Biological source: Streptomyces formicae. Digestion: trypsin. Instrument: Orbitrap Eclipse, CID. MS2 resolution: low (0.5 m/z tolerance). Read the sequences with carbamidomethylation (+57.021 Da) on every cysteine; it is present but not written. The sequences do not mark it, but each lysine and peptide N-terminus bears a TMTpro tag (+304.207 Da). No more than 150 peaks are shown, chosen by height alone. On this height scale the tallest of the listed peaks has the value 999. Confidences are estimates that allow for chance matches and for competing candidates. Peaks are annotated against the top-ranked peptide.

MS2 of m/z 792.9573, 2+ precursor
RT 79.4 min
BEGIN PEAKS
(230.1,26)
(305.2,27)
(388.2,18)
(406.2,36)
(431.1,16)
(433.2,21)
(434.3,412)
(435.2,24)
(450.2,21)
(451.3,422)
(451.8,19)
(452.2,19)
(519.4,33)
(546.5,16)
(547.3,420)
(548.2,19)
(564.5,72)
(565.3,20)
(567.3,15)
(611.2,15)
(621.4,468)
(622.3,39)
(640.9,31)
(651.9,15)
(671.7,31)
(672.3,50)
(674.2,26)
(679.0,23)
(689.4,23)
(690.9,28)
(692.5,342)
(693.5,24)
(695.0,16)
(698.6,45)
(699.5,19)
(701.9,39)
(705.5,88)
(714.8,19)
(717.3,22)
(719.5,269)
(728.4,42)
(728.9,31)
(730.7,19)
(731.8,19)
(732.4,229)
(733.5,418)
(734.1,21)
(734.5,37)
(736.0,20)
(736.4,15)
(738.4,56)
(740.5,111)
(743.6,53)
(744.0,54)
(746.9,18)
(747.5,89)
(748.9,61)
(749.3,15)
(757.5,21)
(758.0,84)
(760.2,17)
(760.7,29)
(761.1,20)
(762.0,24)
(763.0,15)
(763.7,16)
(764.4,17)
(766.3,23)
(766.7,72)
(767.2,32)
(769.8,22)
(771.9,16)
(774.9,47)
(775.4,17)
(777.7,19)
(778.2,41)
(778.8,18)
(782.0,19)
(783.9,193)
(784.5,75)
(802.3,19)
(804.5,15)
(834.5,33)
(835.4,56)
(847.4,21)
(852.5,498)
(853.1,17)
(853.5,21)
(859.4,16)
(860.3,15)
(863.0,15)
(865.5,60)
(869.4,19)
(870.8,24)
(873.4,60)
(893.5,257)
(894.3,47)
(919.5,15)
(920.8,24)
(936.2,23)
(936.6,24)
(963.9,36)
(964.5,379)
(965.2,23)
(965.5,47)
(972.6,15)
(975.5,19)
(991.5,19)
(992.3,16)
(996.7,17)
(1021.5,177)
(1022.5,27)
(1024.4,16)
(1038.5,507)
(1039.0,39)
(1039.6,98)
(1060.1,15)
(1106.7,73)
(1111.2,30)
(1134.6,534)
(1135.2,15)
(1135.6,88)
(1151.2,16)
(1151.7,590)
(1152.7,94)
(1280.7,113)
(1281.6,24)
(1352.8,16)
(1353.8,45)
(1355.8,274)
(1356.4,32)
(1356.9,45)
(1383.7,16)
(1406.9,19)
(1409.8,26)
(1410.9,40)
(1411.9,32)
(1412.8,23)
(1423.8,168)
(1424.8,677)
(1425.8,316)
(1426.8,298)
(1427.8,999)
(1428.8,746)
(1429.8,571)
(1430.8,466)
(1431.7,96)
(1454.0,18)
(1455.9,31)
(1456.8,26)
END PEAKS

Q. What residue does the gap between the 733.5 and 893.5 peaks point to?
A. The spacing of 160.0 matches cysteine (C) with carbamidomethylation, whose residue mass is 160.0.

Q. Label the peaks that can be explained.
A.
mz,ion
451.3,y1 +K
564.5,y2 +L
621.4,y3 +G
692.5,y4 +A
852.5,y5 +C
1038.5,y6 +W
1151.7,y7 +L
434.3,b1 +E
547.3,b2 +L
733.5,b3 +W
893.5,b4 +C
964.5,b5 +A
1021.5,b6 +G
1134.6,b7 +L
834.5,y5-H2O
835.4,y5-NH3
406.2,a1
519.4,a2
705.5,a3
865.5,a4
1106.7,a7
783.9,precursor-H2O++
435.2,b1 isotope
548.2,b2 isotope
565.3,y2 isotope
622.3,y3 isotope
693.5,y4 isotope
894.3,b4 isotope
1022.5,b6 isotope
1152.7,y7 isotope

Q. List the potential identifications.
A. ELWCAGLK
Confidence: 0.99

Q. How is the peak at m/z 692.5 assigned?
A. m/z 692.5 is identified as y4, representing the last 4 residues (AGLK), charge 1+.